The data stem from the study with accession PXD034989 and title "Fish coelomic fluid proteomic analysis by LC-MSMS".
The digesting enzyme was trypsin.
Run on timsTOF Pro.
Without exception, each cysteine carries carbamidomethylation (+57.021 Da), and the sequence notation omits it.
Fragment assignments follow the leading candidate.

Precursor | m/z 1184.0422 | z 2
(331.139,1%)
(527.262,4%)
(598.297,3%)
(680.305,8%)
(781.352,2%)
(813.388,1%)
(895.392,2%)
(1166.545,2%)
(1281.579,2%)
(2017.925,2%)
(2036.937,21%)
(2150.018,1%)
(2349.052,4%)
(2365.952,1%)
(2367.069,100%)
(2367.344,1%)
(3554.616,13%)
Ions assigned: y5 680.305; y6 +T 781.352; y7 +N 895.392; y10 +GTL 1166.545; y11 +D 1281.579; y18 2036.937; y19 +I 2150.018; b3 +CGI 331.139; b5 +PV 527.262; b6 +A 598.297; b8 +SQ 813.388; precursor 2367.069
What it could be: {"CGIPVASQCIDGTLNTPECFK": "99%"}
Molecular formula: C99H159N27O34S3
Precursor mass error: -0.3 ppm
Share of listed intensity explained: 87%
Cleavages seen: 10 of 20
Residues whose order the peaks leave open: C1-G2, P4-V5, S7-Q8, C9-I10, G12-L14, P17-K21